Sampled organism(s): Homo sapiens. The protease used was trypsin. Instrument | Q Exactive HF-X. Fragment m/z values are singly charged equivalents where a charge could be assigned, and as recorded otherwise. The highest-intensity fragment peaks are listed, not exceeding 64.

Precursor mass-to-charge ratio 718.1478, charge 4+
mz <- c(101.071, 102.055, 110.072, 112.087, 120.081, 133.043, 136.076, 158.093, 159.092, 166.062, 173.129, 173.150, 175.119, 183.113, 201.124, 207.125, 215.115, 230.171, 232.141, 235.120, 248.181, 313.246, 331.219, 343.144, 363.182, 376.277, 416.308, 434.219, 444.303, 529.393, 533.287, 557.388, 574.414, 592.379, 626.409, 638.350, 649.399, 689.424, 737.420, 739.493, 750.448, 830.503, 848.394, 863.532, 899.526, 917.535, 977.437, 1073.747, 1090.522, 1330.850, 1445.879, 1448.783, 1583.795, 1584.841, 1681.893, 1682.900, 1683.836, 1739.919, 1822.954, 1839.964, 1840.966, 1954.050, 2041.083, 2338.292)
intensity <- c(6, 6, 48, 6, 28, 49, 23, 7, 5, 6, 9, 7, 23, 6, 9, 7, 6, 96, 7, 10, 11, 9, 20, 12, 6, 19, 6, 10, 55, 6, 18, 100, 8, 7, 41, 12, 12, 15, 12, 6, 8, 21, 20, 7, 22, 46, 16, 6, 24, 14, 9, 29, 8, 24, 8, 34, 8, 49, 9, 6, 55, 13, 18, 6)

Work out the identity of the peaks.
b3 557.388; tag ion 230.171; b2 444.303; imm. C(cam) 133.043; imm. H 110.072; b6 917.535; y12 1584.841; y10 1090.522; y1 175.119; b6-H2O 899.526; b5 830.503; y8 848.394; b1 331.219; y5 533.287; y9 977.437; GPHK[TMT6plex] internal 649.399; PH internal 235.120; y4 434.219; LS internal 201.124; LS-CO internal 173.129; y13 1681.893; y1-NH3 158.093; PHK[TMT6plex] internal 592.379; y2 232.141; PH-CO internal 207.125; y15 1839.964; a2 416.308; LS-H2O internal 183.113; a3 529.393; imm. R-NH3 112.087; y2-NH3 215.115; imm. E 102.055; y3 363.182

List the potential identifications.
[TMT6plex]-TLLC[Carbamidomethyl]LSLTGPHK[TMT6plex]LEEGEVAMGR
Match confidence: almost certain

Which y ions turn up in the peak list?
y1, y2, y3, y4, y5, y8, y9, y10, y12, y13 and y15.

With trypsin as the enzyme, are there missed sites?
1, C-terminal to K12.

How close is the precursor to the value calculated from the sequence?
m/z calculated: 718.1475. Resulting error: +0.5 ppm.

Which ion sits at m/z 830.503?
m/z 830.503 is assigned as b5, that is, the first 5 residues (TLLCL), charge 1+.